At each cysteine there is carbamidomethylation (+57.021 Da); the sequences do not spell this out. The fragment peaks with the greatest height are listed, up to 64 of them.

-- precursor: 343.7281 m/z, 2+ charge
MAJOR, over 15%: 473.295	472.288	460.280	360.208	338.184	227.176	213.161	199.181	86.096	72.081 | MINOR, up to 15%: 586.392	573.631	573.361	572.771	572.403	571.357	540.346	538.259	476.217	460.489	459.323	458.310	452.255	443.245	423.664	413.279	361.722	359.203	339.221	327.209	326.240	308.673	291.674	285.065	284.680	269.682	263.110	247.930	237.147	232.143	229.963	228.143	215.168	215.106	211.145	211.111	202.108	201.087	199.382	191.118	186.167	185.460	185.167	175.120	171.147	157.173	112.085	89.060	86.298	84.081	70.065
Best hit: LLIAGSI
Conf.: 0.15
Competing matches: LLLAGSL (confidence 0.15); LLLAGSI (confidence 0.15); IILAGSL (confidence 0.15)
Precursor neutral mass: 685.442 Da
Assignments (top candidate): 460.280 [y5]; 573.361 [y6]; 227.176 [b2]; 199.181 [a2]; 86.096 [immonium L/I]

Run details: The enzyme used for digestion was trypsin. Which fragmentation method? CID.